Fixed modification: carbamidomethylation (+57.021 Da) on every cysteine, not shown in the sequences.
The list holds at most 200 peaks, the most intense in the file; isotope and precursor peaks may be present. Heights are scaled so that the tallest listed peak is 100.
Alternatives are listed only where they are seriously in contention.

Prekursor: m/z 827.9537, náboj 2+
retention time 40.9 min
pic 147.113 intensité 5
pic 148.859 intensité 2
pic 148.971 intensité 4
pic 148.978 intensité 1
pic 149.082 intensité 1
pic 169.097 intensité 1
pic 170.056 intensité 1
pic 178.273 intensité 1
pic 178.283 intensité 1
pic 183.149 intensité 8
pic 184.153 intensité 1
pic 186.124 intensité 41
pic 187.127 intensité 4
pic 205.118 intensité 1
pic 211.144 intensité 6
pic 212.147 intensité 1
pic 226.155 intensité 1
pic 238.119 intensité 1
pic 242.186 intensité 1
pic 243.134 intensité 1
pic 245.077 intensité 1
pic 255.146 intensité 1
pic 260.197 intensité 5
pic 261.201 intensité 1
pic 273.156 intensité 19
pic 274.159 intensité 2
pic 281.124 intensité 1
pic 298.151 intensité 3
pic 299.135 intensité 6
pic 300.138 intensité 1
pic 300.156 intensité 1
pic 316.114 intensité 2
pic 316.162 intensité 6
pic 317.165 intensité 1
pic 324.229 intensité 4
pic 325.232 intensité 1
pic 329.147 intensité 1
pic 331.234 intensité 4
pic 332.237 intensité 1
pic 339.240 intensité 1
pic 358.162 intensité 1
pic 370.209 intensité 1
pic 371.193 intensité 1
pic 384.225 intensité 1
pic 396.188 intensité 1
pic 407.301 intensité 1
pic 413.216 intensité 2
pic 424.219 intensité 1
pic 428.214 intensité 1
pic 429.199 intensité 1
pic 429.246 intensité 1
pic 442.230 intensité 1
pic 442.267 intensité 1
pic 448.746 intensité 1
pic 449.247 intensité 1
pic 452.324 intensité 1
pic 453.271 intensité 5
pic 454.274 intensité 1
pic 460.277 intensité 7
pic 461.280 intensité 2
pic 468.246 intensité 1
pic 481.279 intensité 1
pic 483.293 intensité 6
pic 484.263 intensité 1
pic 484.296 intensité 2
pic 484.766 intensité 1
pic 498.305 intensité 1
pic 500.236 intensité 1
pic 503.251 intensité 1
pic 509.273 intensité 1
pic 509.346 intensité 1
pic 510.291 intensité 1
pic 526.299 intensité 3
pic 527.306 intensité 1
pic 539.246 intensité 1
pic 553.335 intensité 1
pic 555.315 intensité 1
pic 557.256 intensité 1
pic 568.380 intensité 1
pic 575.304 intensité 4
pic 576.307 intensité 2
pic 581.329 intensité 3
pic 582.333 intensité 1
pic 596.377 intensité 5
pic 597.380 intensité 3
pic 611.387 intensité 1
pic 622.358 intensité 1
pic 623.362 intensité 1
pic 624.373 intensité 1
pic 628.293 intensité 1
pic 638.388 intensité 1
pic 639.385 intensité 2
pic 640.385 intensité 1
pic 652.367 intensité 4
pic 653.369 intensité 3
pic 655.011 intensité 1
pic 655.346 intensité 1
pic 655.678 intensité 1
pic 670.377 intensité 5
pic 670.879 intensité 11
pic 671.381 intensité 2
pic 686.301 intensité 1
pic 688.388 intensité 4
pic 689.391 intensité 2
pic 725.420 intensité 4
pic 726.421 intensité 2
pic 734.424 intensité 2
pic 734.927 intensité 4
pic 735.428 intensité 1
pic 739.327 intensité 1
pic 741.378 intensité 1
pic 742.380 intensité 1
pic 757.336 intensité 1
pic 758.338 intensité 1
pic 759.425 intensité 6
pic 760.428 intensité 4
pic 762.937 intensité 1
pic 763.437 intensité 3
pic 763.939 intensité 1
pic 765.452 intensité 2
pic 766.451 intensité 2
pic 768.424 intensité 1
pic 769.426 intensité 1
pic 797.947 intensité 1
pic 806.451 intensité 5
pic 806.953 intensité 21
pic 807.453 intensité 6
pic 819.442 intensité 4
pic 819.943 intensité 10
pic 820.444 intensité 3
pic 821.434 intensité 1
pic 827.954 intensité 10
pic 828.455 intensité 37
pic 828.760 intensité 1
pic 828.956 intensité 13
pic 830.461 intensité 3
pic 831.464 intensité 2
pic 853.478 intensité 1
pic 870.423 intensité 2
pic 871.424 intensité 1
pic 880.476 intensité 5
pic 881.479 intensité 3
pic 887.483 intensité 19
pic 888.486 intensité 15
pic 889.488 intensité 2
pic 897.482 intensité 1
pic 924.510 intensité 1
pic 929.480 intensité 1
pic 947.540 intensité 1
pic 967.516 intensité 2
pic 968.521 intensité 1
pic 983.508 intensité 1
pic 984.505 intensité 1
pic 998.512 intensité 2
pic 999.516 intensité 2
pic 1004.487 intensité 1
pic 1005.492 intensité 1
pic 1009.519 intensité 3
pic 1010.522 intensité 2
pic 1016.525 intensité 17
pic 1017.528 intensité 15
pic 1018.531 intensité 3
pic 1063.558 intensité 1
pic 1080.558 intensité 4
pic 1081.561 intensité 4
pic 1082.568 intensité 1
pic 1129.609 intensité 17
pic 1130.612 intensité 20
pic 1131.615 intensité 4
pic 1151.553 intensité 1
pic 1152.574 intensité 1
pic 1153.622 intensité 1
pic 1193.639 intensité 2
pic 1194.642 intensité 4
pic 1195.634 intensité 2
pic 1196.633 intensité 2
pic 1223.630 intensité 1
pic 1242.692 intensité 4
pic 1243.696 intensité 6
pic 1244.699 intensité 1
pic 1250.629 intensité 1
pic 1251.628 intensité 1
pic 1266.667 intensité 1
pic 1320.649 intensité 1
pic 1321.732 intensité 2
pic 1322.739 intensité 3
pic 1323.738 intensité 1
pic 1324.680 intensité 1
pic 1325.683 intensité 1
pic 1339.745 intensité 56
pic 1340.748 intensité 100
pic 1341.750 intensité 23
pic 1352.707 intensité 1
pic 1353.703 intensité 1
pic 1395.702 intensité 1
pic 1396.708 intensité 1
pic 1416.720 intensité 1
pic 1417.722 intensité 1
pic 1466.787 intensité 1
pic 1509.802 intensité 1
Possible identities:
  [Carbamyl]-SGKPILEGAALDEALK (confidence 85%)
PTMs: carbamylation on the N-terminus | Elemental formula: C72H123N19O25 | Monoisotopic mass: 1653.8938 Da | Mass error: -0.5 ppm | Backbone bonds with an ion: 15 of 15 | Protein's organism: Homo sapiens | Neutral mass: 1653.893 Da
Ions assigned: 147.113 [y1], 170.056 [b2-H2O], 242.186 [y2-H2O], 260.197 [y2], 261.201 [y2 isotope], 298.151 [b3-H2O], 299.135 [b3-NH3], 300.138 [b3-NH3 isotope], 300.156 [int LEG], 316.114 [int DEA], 316.162 [b3], 317.165 [b3 isotope], 324.229 [int PIL], 325.232 [int PIL isotope], 329.147 [int EGAA], 331.234 [y3], 332.237 [y3 isotope], 339.240 [int KPI], 358.162 [int LDE], 371.193 [int LEGA], 396.188 [b4-NH3], 413.216 [b4], 429.199 [int ALDE], 442.267 [y4-H2O], 448.746 [b9++], 449.247 [b9++ isotope], 452.324 [int KPIL], 453.271 [int PILE], 454.274 [int PILE isotope], 460.277 [y4], 461.280 [y4 isotope], 484.263 [b10++], 484.766 [b10++ isotope], 498.305 [a5], 509.273 [b5-NH3], 510.291 [int PILEG], 526.299 [b5], 527.306 [b5 isotope], 575.304 [y5], 576.307 [y5 isotope], 581.329 [int PILEGA], 582.333 [int PILEGA isotope], 611.387 [a6], 622.358 [b6-NH3], 639.385 [b6], 640.385 [b6 isotope], 670.377 [y13++], 688.388 [y6], 689.391 [y6 isotope], 725.420 [y14-H2O++], 734.424 [y14++], 759.425 [y7], 760.428 [y7 isotope], 762.937 [y15++], 768.424 [b7], 769.426 [b7 isotope], 819.442 [precursor-NH3++], 827.954 [precursor++], 830.461 [y8], 831.464 [y8 isotope], 887.483 [y9], 888.486 [y9 isotope], 889.488 [y9 2nd isotope], 967.516 [b10], 968.521 [b10 isotope], 998.512 [y10-H2O], 999.516 [y10-H2O isotope], 1016.525 [y10], 1017.528 [y10 isotope], 1018.531 [y10 2nd isotope], 1129.609 [y11], 1130.612 [y11 isotope], 1131.615 [y11 2nd isotope], 1242.692 [y12], 1321.732 [y13-H2O], 1322.739 [y13-H2O isotope], 1323.738 [y13-H2O 2nd isotope], 1324.680 [b13], 1325.683 [b13 isotope], 1339.745 [y13], 1395.702 [b14]

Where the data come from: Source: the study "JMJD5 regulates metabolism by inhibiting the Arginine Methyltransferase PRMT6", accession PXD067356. The study covers Homo sapiens and Mus musculus. Conditions of this sample: genotype: JMJD5 catalytically dead mutant. Peptides were generated by digestion with trypsin. Which instrument and fragmentation? Orbitrap Fusion Lumos and HCD.